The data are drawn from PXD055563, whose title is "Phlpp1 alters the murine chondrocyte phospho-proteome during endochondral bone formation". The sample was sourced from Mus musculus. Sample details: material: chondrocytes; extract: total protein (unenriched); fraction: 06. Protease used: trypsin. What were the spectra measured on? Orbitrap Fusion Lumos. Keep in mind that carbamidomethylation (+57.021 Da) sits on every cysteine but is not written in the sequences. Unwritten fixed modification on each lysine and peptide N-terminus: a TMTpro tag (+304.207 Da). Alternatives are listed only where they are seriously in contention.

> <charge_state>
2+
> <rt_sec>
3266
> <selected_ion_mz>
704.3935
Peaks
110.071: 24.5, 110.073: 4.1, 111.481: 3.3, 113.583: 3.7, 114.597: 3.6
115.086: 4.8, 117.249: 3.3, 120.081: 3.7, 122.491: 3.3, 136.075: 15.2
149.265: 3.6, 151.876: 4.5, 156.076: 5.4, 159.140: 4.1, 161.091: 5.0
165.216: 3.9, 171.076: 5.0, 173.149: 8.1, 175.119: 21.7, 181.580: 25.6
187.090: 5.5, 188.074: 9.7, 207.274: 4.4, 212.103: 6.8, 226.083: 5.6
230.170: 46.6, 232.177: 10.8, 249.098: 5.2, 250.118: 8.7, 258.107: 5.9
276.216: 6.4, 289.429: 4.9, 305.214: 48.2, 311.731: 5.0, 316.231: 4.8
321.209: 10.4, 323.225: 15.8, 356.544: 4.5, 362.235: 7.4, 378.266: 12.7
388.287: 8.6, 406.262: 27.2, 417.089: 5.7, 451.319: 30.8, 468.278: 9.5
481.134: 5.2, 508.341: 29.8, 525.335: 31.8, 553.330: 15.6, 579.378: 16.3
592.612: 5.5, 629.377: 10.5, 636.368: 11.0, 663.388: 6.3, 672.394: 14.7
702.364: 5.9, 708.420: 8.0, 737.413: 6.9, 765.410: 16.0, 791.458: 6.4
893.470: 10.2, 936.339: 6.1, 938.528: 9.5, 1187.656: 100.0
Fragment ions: 451.319 = y1+, 508.341 = y2+, 579.378 = y3+, 708.420 = y4+, 406.262 = b1+, 553.330 = b2+, 791.458 = y5-CH4SO+, 938.528 = y6-CH4SO+, 636.368 = b3-CH4SO+, 765.410 = b4-CH4SO+, 893.470 = b6-CH4SO+, 378.266 = a1+, 525.335 = a2+, 672.394 = precursor-CH4SO++, 258.107 = int(EAG), 120.081 = imm. F, 305.214 = tag ion
Suggested sequence: TFM(ox)EAGK (firm, 99%)
PTMs: oxidation on M3
Formula: C50[13C]14H104N10[15N]4O18S
Calculated monoisotopic mass: 1406.7725 Da
Organism: Mus musculus
Measured neutral mass: 1406.772 Da